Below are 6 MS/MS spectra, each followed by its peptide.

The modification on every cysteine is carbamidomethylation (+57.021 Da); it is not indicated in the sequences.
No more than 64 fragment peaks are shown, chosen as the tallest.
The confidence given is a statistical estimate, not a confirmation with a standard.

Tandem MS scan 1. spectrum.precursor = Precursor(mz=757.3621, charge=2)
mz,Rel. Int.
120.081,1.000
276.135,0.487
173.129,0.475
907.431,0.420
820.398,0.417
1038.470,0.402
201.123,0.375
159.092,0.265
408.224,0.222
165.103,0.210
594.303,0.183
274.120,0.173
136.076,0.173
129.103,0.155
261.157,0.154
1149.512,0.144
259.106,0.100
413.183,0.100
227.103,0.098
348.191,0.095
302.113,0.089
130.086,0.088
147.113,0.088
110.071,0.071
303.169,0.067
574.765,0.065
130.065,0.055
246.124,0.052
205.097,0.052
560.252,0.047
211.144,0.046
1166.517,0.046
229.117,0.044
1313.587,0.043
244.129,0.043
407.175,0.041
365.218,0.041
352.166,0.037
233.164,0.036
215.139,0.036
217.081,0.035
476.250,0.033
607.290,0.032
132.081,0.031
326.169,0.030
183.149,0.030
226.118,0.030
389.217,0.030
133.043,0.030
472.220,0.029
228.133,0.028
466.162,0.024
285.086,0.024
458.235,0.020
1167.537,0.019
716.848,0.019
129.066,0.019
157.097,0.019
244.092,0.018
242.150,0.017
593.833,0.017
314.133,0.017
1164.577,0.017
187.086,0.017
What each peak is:
ion	m/z
y1 +K	147.11
y2 +N	261.16
y3 +F	408.22
y4 +W	594.30
y6 +PE	820.40
y7 +S	907.43
y8 +M	1038.47
y10 +FQ	1313.59
b2 +SL	201.12
b3 +F	348.19
b4 +Q	476.25
b5 +M	607.29
y1-H2O	129.10
y1-NH3	130.09
y2-NH3	244.13
y9-NH3	1149.51
y9-H2O^2+	574.77
b4-H2O	458.24
a2	173.13
int PE	227.10
int FQ	276.14
int SPE	314.13
int LFQ	389.22
int FQM	407.18
int PEW	413.18
int PEWF	560.25
imm(F)	120.08
imm(W)	159.09
Top hit: SLFQMSPEWFNK (0.99)
Monoisotopic mass: 1512.7071 Da
Mass error: +1.7 ppm

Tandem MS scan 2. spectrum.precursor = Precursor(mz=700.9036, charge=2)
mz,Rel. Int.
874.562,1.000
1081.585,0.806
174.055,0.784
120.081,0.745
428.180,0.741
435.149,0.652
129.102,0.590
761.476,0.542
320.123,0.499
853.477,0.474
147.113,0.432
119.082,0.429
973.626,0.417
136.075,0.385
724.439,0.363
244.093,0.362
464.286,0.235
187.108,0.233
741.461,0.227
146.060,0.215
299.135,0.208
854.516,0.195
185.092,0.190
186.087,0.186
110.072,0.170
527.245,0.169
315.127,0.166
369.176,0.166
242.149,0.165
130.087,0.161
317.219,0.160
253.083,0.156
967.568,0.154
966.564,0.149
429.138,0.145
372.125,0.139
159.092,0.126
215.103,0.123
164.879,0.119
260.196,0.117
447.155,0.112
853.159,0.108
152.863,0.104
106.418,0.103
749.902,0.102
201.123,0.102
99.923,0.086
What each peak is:
ion	m/z
y1 +K	147.11
y2 +I	260.20
y7	761.48
y8 +L	874.56
y9 +V	973.63
b2 +[+42.0106]-AA	185.09
b3 +N	299.14
b4 +E	428.18
b5 +V	527.25
y1-H2O	129.10
y1-NH3	130.09
Top hit: [+42.0106]-AANEVLTLSSLIK (0.99)
Monoisotopic mass: 1399.7922 Da
Mass error: +0.3 ppm

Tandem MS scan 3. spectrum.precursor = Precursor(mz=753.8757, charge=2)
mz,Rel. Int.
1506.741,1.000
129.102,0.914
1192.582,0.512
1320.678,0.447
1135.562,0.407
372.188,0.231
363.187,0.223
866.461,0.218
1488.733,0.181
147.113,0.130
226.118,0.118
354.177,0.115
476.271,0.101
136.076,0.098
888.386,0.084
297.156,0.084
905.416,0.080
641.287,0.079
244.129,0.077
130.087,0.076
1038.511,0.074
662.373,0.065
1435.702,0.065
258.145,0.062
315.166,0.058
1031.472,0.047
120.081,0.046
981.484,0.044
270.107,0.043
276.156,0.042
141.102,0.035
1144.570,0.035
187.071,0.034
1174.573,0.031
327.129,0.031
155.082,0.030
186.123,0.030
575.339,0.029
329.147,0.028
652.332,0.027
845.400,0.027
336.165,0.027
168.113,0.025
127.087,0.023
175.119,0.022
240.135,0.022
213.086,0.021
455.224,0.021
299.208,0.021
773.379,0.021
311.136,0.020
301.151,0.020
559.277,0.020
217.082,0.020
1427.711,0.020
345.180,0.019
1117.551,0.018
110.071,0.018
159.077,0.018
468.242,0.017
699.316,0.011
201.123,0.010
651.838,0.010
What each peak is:
ion	m/z
y1 +K	147.11
y2 +E	276.16
y3 +S	363.19
y4 +L	476.27
y5 +V	575.34
y6 +S	662.37
y8 +GF	866.46
y9 +D	981.48
y10 +G	1038.51
y11 +P	1135.56
y12 +G	1192.58
y13 +K	1320.68
y14 +D	1435.70
b2 +AD	187.07
b3 +K	315.17
b4 +G	372.19
b7 +PGD	641.29
b11	1031.47
b12 +L	1144.57
y1-H2O	129.10
y1-NH3	130.09
y2-H2O	258.15
y3-H2O	345.18
y11-H2O	1117.55
y11-H2O^2+	559.28
y12-H2O	1174.57
y13-H2O^2+	651.84
y13-NH3^2+	652.33
b3-H2O	297.16
b4-H2O	354.18
a2	159.08
precursor	1506.74
int GP-CO	127.09
int GP	155.08
int KG	186.12
int LS	201.12
int SE	217.08
int DK	244.13
int PGD	270.11
int DKG	301.15
int GPGD	327.13
imm(F)	120.08
Top hit: ADKGPGDGFSVLSEK (0.99)
Monoisotopic mass: 1505.7362 Da
Mass error: +0.4 ppm

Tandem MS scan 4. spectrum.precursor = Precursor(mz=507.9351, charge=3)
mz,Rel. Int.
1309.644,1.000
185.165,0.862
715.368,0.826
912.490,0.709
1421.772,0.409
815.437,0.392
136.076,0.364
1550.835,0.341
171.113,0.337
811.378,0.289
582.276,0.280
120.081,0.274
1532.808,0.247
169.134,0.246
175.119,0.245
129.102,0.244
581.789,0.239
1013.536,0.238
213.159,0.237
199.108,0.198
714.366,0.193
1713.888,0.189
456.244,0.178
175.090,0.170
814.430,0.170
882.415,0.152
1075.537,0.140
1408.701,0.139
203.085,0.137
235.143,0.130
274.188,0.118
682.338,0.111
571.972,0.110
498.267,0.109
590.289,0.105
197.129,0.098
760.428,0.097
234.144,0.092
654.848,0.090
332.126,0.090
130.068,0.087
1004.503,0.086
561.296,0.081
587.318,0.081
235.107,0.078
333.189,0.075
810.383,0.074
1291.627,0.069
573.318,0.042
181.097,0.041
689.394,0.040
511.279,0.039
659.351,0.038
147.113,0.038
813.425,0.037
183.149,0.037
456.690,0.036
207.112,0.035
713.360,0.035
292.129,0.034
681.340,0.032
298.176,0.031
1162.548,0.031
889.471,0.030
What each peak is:
ion	m/z
y1 +R	175.12
y3 +AS	333.19
y5 +EV	561.30
y6 +K	689.39
y7 +A	760.43
y8 +E	889.47
y9 +D	1004.50
y10 +A	1075.54
y11 +S	1162.55
y11^2+	581.79
y12 +F	1309.64
y13 +V	1408.70
b2 +IV	213.16
y12-H2O	1291.63
a2	185.17
imm(F)	120.08
Top hit: IVFSADEAKEVASR (0.99)
Monoisotopic mass: 1520.7835 Da
Mass error: -0.0 ppm

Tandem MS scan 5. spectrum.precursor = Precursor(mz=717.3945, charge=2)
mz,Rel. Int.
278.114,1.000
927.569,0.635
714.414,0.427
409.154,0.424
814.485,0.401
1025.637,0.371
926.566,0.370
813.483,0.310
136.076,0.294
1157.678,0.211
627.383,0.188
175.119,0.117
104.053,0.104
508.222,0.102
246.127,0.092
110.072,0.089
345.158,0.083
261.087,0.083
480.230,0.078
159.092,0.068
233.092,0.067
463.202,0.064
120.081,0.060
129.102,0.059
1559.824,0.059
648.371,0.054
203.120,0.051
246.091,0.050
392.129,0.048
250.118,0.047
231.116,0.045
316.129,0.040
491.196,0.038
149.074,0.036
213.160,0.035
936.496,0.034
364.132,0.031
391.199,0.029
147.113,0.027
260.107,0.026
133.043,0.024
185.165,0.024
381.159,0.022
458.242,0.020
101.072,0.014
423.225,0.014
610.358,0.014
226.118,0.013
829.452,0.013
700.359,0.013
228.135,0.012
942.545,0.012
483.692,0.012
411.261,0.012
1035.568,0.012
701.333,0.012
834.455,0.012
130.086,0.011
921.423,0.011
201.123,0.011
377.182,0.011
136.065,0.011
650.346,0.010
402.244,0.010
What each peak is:
ion	m/z
y1 +R	175.12
y5	627.38
y6 +S	714.41
y7 +V	813.48
y8 +I	926.57
y9 +V	1025.64
b2 +YN	278.11
b3 +M	409.15
b4 +V	508.22
y5-NH3	610.36
b2-NH3	261.09
b3-NH3	392.13
b4-NH3	491.20
a2	250.12
a3	381.16
a4	480.23
int VI-CO	185.17
int MV-CO	203.12
int VI	213.16
int MV	231.12
int NM	246.09
int NMV	345.16
int SPIL	411.26
int NMVI	458.24
imm(M)	104.05
imm(Y)	136.08
Top hit: YNMVIVSPILER (0.99)
Monoisotopic mass: 1432.7748 Da
Mass error: -0.3 ppm

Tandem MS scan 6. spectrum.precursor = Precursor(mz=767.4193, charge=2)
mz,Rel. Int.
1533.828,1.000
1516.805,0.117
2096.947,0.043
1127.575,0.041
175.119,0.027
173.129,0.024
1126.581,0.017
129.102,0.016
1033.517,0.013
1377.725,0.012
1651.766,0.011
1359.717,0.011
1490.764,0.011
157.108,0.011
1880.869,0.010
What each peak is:
ion	m/z
y1 +R	175.12
y12	1377.73
b9	1033.52
b12 +LVN	1359.72
y1-H2O	157.11
precursor	1533.83
Top hit: RQCFLSLGALVNR (0.90)
Monoisotopic mass: 1532.8246 Da
Mass error: -0.3 ppm

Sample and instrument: Species: Nematostella vectensis. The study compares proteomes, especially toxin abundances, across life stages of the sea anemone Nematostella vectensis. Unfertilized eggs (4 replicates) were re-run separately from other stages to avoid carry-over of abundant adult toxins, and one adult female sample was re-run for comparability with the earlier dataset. The peptides come from proteins digested with trypsin. Instrument of acquisition: Q Exactive. Fragment peaks have been charge-reduced to 1+ wherever their charge could be determined.